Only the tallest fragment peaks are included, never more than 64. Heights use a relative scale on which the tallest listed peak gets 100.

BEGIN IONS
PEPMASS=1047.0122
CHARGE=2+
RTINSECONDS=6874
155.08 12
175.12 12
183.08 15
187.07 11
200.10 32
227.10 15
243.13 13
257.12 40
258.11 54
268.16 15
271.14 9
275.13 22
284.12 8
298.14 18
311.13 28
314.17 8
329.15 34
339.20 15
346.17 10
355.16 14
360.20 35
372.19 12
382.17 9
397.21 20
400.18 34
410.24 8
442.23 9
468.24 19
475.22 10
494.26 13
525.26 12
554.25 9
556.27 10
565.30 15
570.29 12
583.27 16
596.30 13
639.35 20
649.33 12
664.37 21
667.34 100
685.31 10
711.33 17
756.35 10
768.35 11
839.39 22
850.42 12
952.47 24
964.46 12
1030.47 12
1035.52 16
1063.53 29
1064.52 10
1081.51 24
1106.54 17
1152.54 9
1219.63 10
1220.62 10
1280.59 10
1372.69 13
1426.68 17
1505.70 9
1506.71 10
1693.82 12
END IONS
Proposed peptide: AAAGEPGLPEAVGEQGAIEAQGA
Reliability: 90%
Modifications: none | Formula: C88H141N25O34 | Precursor mass error: +1.2 ppm | Share of listed intensity explained: 58% | Bond coverage: 10 of 22 | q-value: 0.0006 | Protein match: Insulin-degrading enzyme (CHLRE_09g386113v5, A0A2K3DCD4) | Protein positions: 1160-1182 | Measured neutral mass: 2092.010 Da | Order not fixed by the main ion series: A1-G4, P6-G7, P9-A11, G13-A17, Q21-A23
Labelled peaks: [(275.13, "y3"), (346.17, "y4"), (475.22, "y5"), (1030.47, "y11"), (1426.68, "y15"), (1693.82, "y18"), (271.14, "b4"), (400.18, "b5"), (554.25, "b7"), (667.34, "b8"), (964.46, "b11"), (1063.53, "b12"), (1505.70, "b17"), (257.12, "y3-H2O"), (258.11, "y3-NH3"), (329.15, "y4-NH3"), (570.29, "y6-H2O"), (382.17, "b5-H2O"), (649.33, "b8-H2O"), (372.19, "a5"), (639.35, "a8"), (200.10, "int. AAG"), (268.16, "int. PGL"), (284.12, "int. GEP"), (298.14, "int. PEA"), (355.16, "int. AGEP"), (397.21, "int. EPGL"), (442.23, "int. IEAQ"), (494.26, "int. PGLPE"), (565.30, "int. PGLPEA"), (583.27, "int. PEAVGE"), (1506.71, "b17 isotope")]

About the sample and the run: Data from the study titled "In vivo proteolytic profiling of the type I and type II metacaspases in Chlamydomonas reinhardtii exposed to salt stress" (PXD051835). Taxonomy: Chlamydomonas reinhardtii. Sample details: material: cells; extract: N-terminal peptides enriched by strong cation exchange; mix: wild type (light label) and metacaspase mutant (heavy label). Enzymatic digestion was performed using trypsin. Spectra were acquired by HCD fragmentation; the instrument was Q Exactive HF.